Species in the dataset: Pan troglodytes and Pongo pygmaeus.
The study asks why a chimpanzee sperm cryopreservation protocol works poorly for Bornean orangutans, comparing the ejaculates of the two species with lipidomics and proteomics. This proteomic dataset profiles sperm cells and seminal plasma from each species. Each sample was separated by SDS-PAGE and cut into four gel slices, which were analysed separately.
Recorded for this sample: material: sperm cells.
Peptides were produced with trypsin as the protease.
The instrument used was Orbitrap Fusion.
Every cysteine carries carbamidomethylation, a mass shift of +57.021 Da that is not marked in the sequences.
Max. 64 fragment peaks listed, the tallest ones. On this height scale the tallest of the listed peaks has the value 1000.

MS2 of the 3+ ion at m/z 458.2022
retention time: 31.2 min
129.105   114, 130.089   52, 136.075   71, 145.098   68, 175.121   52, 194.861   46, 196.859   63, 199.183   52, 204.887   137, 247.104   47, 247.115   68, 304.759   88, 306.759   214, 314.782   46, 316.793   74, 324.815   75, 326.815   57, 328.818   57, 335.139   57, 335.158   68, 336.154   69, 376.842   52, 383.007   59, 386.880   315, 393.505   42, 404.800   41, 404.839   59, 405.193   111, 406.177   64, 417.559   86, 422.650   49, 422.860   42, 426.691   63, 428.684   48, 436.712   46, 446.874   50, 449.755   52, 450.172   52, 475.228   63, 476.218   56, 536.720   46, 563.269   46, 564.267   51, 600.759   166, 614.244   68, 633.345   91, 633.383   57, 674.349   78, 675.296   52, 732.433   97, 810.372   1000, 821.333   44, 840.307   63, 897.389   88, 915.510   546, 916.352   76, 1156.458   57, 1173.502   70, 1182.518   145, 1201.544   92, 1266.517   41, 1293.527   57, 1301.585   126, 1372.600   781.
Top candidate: ATAEQISSQTGNK, carrying a calcium ion in place of two protons (+37.947 Da) at an undetermined site, very low
Neutral mass: 1371.585 Da
What each peak is:
mz,ion
600.759,y(11)^2
1301.585,y(12)
130.089,y(1)-NH3
1182.518,y(11)-H2O
145.098,a(2)
1372.600,precursor